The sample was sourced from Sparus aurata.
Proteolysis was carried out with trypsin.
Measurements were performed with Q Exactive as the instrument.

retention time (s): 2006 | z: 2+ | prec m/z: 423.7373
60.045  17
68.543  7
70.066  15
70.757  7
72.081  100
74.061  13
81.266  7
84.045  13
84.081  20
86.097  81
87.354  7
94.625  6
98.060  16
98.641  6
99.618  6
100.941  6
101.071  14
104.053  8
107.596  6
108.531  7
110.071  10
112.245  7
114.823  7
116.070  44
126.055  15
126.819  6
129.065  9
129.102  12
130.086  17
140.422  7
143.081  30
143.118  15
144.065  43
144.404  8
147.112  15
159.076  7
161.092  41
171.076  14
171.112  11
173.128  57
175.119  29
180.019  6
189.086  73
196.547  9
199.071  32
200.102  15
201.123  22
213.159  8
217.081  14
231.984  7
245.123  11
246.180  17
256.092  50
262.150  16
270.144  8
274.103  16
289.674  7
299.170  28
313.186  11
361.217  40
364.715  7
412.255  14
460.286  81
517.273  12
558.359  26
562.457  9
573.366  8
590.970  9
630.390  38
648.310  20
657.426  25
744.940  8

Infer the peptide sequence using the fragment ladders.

The precursor's neutral mass is 845.460 Da, given m/z 423.7373 and charge 2+.

The y series goes from the C-terminus, and its starting value is water plus a proton (19.018):
y1 175.119: +156.101 = R
y2 262.150: +87.031 = S
y3 361.217: +99.067 = V
y4 460.286: +99.069 = V
y5 573.366: +113.080 = L/I
y6 630.390: +57.024 = G
Whole peptide (MH+) minus the last y ion: 216.08 = a gap consistent with D + T, or E + S

b-ion series, N-terminus onward, starting at 1.007 (a proton):
b2 217.081: +216.074 = a gap consistent with D + T, or E + S
b3 274.103: +57.022 = G

Reading, N- to C-terminus: (216.074 Da)GLVVSR (unresolved stretches are given as masses). L is written for L/I.

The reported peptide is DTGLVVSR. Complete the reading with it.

DT weighs 216.075, for the gap of 216.074.
Total: 845.461 Da calculated, 845.460 Da from the precursor.

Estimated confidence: 99%
Assigned peaks:
mz,ion
60.045,Imm-S
72.081,Imm-V
74.061,Imm-T
86.097,Imm-L/I
143.118,internal-GL-CO
159.076,internal-TG
171.112,internal-GL
175.119,y1+
189.086,a2+
199.071,b2-H2O+
213.159,internal-LV
217.081,b2+
245.123,y2-NH3+
256.092,b3-H2O+
262.150,y2+
274.103,b3+
361.217,y3+
460.286,y4+
573.366,y5+
630.390,y6+